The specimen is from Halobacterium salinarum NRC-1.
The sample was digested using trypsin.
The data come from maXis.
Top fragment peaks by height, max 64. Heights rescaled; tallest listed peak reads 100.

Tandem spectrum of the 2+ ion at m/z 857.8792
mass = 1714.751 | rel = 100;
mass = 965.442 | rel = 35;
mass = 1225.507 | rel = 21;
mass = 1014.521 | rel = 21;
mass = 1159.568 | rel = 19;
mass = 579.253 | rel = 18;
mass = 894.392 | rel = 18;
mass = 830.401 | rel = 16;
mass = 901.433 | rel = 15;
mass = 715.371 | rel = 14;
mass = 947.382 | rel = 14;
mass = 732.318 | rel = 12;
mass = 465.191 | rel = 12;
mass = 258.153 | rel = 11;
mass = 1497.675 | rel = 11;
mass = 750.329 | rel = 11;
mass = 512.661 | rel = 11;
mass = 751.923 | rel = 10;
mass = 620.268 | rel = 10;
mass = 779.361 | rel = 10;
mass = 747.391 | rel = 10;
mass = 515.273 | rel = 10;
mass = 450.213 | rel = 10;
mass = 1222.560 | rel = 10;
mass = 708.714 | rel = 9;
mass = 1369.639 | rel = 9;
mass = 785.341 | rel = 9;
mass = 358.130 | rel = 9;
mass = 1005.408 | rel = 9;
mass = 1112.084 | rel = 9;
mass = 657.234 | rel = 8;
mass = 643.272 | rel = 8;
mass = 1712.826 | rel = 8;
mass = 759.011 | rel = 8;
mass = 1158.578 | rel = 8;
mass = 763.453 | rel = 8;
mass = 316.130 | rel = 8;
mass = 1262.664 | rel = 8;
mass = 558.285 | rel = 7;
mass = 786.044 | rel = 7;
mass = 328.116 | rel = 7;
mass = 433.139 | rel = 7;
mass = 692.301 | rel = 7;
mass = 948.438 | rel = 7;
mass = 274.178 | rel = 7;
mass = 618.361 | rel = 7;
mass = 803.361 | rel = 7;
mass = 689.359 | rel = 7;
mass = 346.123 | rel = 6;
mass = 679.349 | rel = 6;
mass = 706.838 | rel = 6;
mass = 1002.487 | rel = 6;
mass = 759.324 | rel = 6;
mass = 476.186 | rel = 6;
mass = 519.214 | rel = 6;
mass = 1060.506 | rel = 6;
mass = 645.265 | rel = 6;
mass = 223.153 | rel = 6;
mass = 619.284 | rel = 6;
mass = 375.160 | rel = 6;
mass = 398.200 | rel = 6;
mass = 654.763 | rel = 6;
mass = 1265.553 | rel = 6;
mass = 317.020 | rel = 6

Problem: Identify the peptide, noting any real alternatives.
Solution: TDEFGSLADSIEQM[+15.9949]R
Estimated probability: 99%
Not ruled out: none

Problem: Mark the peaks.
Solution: 258.15 (y2-64), 328.12 (b3-18), 346.12 (b3), 450.21 (y3), 579.25 (y4), 715.37 (y6-64), 732.32 (b7-18), 750.33 (b7), 779.36 (y6), 803.36 (b8-18), 830.40 (y7-64), 894.39 (y7), 901.43 (y8-64), 965.44 (y8), 1005.41 (b10-18), 1014.52 (y9-64), 1060.51 (y9-18), 1158.58 (y11-64), 1222.56 (y11), 1265.55 (b12), 1369.64 (y12), 1714.75 (precursor)

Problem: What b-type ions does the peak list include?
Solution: b3, b7 and b12.

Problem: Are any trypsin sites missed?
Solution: No missed sites.

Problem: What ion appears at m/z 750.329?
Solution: The peak at m/z 750.329 is assigned to b7, which represents the first 7 residues (TDEFGSL), charge 1+.